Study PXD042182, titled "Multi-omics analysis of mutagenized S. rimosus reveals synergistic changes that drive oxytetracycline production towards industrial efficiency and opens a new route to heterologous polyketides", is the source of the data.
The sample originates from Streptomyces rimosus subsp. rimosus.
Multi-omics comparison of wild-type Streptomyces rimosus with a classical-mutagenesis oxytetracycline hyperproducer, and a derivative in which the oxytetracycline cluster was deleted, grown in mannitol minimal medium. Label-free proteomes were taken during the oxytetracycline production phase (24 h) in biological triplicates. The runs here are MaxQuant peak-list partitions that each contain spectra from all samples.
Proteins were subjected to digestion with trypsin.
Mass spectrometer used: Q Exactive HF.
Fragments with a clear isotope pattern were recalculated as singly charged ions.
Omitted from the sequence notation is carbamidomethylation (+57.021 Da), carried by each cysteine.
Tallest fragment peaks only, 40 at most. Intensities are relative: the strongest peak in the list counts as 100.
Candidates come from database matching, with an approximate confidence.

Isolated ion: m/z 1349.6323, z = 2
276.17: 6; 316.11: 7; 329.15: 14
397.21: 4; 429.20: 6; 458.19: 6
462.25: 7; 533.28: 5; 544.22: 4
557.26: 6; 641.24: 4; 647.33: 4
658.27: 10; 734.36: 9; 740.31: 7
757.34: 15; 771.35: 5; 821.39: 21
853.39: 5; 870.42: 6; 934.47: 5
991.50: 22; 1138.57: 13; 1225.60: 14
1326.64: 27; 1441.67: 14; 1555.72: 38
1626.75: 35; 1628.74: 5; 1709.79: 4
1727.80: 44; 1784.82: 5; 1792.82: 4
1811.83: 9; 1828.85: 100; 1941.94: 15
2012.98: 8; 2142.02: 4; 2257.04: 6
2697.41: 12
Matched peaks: 276.17 = y_2, 462.25 = y_3, 533.28 = y_4, 647.33 = y_5, 734.36 = y_6, 821.39 = y_7, 934.47 = y_8, 991.50 = y_9, 1138.57 = y_10, 1225.60 = y_11, 1326.64 = y_12, 1441.67 = y_13, 1555.72 = y_14, 1626.75 = y_15, 1727.80 = y_16, 1828.85 = y_17, 1941.94 = y_18, 2012.98 = y_19, 2142.02 = y_20, 2257.04 = y_21, 329.15 = b_3, 557.26 = b_5, 757.34 = b_7, 870.42 = b_8, 1709.79 = y_16-H2O, 1811.83 = y_17-NH3, 740.31 = b_7-NH3, 853.39 = b_8-NH3, 316.11 = DEA internal, 429.20 = LDEA internal, 458.19 = NDLD internal
Top candidate: VNDLDEAITTANDTSFGLSSNAWTR 99%
Modified residues: none
Calculated monoisotopic mass: 2697.2518 Da
Mass error: -0.7 ppm
Bond coverage: 21 of 24
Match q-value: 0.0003
Protein: Succinate-semialdehyde dehydrogenase (NADP(+)) 1 (gabD1, A0ABY3YVQ3)
Species: Streptomyces rimosus
Observed mass: 2697.250 Da